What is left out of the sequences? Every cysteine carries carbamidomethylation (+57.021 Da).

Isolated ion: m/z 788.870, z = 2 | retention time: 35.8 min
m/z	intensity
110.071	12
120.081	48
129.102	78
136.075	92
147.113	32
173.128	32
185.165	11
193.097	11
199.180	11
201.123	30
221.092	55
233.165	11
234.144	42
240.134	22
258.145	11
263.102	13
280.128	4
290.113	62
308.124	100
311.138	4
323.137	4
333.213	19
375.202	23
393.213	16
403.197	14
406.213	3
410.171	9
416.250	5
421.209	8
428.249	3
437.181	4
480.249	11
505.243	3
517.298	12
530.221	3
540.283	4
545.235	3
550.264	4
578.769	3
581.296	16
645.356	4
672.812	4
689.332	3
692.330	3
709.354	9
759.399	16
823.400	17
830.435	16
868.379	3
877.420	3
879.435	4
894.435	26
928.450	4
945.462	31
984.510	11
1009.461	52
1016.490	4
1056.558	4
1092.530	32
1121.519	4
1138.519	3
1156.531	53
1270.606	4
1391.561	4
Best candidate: YGSLFDANQTM[Oxidation]VSK
How sure: 99%
Could also be: none
Chemical formula: C68H105N17O24S
Calculated monoisotopic mass: 1575.7239 Da
Intensity explained: 87%
Backbone bonds with an ion: 12 of 13
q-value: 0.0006
Fragment matches:
110.071	12	unknown
120.081	48	imm F
129.102	78	y1-H2O
136.075	92	imm Y
147.113	32	y1
173.128	32	internal SL-CO
185.165	11	unknown
193.097	11	a2
199.180	11	unknown
201.123	30	internal SL
221.092	55	b2
233.165	11	unknown
234.144	42	y2
240.134	22	internal GSL-H2O
258.145	11	internal GSL
263.102	13	internal FD
280.128	4	a3
290.113	62	b3-H2O
308.124	100	b3
311.138	4	unknown
323.137	4	unknown
333.213	19	y3
375.202	23	unknown
393.213	16	a4
403.197	14	b4-H2O
406.213	3	unknown
410.171	9	unknown
416.250	5	y4-CH4SO
421.209	8	b4
428.249	3	unknown
437.181	4	unknown
480.249	11	y4
505.243	3	unknown
517.298	12	y5-CH4SO
530.221	3	unknown
540.283	4	unknown
545.235	3	unknown
550.264	4	b5-H2O
578.769	3	y10++
581.296	16	y5
645.356	4	y6-CH4SO
672.812	4	unknown
689.332	3	unknown
692.330	3	y6-NH3
709.354	9	y6
759.399	16	y7-CH4SO
823.400	17	y7
830.435	16	y8-CH4SO
868.379	3	b8
877.420	3	unknown
879.435	4	unknown
894.435	26	y8
928.450	4	unknown
945.462	31	y9-CH4SO
984.510	11	unknown
1009.461	52	y9
1016.490	4	unknown
1056.558	4	unknown
1092.530	32	y10-CH4SO
1121.519	4	unknown
1138.519	3	y10-H2O
1156.531	53	y10
1270.606	4	unknown
1391.561	4	unknown

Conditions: Protein digestion was performed with trypsin. The peptides were measured on Q Exactive HF.